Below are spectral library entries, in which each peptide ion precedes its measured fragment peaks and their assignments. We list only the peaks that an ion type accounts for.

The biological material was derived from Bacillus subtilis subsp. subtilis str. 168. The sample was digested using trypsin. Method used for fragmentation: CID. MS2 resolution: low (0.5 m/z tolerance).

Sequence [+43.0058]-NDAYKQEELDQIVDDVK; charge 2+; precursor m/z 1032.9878
344.1	32	b3
476.3	44	y4
575.3	44	y5
746.5	28	b6-17
780.2	54	y13^2
799.5	59	y7-17
816.5	70	y7
861.8	59	y14^2
897.2	93	y15^2
931.6	58	y8
954.8	40	y16^2
1173.7	49	y10
1174.9	29	y10+i
1249.5	68	b10
1250.6	28	b10+i
1302.8	79	y11
1303.8	51	y11+i
1412.8	35	y12-18
1413.8	61	y12-17
1414.8	38	y12-17+i
1430.8	100	y12
1431.8	45	y12+i
1558.9	47	y13
1559.9	35	y13+i
1704.9	46	b14
1802.8	48	b15-17
1803.8	29	b15-17+i
1820.0	49	b15
1820.9	46	b15+i
Reliability: 0.90